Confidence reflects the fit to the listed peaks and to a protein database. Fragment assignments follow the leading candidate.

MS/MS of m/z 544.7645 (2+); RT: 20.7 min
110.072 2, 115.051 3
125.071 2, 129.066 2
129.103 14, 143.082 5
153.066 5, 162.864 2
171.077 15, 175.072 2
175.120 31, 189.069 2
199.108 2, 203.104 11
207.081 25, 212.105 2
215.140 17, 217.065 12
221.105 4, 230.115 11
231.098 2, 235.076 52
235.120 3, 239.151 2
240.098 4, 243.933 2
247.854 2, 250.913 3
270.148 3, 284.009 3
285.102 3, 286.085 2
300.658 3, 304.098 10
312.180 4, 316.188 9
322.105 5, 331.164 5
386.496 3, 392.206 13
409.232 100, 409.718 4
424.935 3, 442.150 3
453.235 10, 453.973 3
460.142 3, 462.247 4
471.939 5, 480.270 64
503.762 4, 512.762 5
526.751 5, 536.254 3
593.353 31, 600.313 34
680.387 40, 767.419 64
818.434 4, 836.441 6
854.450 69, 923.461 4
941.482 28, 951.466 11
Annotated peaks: 175.12 y1 +R, 312.18 y2 +H, 409.23 y3 +P, 480.27 y4 +A, 593.35 y5 +L, 680.39 y6 +S, 767.42 y7 +S, 854.45 y8 +S, 941.48 y9 +S, 235.08 b2 +M[Oxidation]S, 322.11 b3 +S, 392.21 y3-17, 836.44 y8-18, 171.08 b2-64, 217.07 b2-18, 304.10 b3-18, 207.08 a2, 512.76 p-64(2+), 536.25 p-17(2+), 175.07 internal-SS, 235.12 internal-PH, 110.07 H immonium
Leading candidate: M[Oxidation]SSSSLAPHR
Confidence: 0.99
Mass error: +5.9 ppm; Matched intensity: 72%; Bonds covered: 9 of 9; Source protein: Polypeptide N-acetylgalactosaminyltransferase 5 (GALNT5, Q7Z7M9); Location: 366-375; Order not fixed by the main ion series: none

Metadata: Organism of origin: Homo sapiens. The fragments were produced by HCD.